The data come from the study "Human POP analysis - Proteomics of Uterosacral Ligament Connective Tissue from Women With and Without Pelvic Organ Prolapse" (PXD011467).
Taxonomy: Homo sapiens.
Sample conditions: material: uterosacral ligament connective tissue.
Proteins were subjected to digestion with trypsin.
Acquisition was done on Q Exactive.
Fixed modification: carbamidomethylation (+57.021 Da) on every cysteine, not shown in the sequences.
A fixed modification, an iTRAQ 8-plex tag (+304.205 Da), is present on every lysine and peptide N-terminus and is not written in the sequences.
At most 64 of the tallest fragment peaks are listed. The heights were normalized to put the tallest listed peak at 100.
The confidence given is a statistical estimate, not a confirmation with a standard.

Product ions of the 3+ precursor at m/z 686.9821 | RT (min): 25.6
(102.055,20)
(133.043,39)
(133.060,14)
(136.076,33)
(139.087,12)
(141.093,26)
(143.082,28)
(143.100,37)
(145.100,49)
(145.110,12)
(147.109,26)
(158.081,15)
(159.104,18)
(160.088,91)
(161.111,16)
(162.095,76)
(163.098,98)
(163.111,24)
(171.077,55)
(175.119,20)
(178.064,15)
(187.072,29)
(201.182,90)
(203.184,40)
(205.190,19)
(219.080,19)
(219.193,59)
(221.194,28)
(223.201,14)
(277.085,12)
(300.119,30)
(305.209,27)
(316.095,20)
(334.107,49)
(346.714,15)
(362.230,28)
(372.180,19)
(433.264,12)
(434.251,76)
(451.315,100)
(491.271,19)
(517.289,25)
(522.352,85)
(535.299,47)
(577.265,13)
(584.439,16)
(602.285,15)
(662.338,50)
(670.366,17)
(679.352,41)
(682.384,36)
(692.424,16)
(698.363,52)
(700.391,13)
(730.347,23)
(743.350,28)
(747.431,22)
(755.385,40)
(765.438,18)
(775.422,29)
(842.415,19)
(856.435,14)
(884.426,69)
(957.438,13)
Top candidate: ETYGEM(ox)ADCCAK [99%]
Mods: oxidation on M6 | Chemical formula: C70[13C]14H135N21[15N]2O30S3 | Monoisotopic mass: 2057.9318 Da | Matched intensity: 37% | Bonds covered: 10 of 11 | Protein: Albumin (ALB, P02768) | Residues: 106-117 | Stretches of unproven order: M6-A7
Interpreted peaks:
- Imm-E, 102.06
- Imm-C(cam), 133.04
- Imm-Y, 136.08
- whole tag, 305.21
- GEM(ox)-H2O internal, 316.10
- GEM(ox) internal, 334.11
- b1, 434.25
- y1, 451.32
- b2-H2O, 517.29
- y2, 522.35
- b2, 535.30
- a3, 670.37
- y3, 682.38
- b3, 698.36
- b4, 755.39
- y4, 842.42
- a5, 856.44
- b5, 884.43
- y5, 957.44